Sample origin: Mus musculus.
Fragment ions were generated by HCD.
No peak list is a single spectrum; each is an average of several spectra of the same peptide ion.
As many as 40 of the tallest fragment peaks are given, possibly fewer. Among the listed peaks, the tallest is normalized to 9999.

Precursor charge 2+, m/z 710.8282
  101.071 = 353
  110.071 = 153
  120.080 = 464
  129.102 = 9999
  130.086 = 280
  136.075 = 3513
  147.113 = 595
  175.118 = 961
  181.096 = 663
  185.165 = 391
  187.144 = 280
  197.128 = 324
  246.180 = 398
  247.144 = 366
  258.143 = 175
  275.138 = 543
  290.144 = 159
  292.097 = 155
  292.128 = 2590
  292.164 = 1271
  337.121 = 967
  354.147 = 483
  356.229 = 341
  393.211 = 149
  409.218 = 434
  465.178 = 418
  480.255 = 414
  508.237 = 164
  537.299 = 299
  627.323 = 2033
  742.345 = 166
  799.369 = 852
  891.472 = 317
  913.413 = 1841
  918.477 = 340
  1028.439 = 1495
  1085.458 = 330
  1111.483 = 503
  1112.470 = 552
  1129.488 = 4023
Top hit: YKTDNGDFASFR
Probability: 0.99
Runners-up: none close
Chemical formula: C63H89N17O21 | Calculated mass: 1419.6419 Da | Bonds covered: 9 of 11 | From protein: Histidine-rich glycoprotein (Hrg, Q9ESB3) | Location: 163-174 | Taxon: Mus musculus
Fragment annotation: 120.080 (immonium F) | 136.075 (immonium Y) | 175.118 (y1) | 275.138 (b2-17) | 292.164 (b2) | 393.211 (b3) | 409.218 (y3) | 480.255 (y4) | 508.237 (b4) | 627.323 (y5) | 742.345 (y6) | 799.369 (y7) | 913.413 (y8) | 1028.439 (y9) | 1111.483 (y10-18) | 1112.470 (y10-17) | 1129.488 (y10)